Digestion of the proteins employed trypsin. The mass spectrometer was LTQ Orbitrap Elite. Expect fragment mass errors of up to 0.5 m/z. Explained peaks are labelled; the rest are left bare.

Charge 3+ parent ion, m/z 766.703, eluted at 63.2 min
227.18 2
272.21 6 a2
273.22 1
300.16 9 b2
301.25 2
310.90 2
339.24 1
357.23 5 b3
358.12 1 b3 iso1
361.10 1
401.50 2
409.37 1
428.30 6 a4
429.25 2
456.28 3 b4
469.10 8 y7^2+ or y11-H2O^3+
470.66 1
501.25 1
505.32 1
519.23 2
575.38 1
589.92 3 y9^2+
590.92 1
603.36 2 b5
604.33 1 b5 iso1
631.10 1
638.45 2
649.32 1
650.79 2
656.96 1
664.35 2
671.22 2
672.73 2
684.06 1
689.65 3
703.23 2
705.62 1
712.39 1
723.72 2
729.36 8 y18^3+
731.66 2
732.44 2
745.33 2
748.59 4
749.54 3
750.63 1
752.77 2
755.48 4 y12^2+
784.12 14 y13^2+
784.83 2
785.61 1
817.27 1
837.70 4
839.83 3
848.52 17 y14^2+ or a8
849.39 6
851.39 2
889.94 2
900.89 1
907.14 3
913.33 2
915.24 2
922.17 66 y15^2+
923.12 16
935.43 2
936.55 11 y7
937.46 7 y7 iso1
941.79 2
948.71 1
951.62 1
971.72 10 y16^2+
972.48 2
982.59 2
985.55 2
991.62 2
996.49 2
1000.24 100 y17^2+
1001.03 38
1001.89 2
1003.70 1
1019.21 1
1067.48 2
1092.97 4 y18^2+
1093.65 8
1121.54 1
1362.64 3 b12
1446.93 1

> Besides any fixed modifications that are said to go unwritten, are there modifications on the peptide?
No.

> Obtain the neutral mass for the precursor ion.
2297.087 Da, obtained as 3 × (m/z − 1.00728).

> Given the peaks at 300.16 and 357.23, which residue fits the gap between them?
The observed gap, 57.07, agrees with the residue mass of glycine (G), 57.02.

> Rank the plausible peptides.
{"LWGVFEGSEDNKPPAWFYR": "near certain"}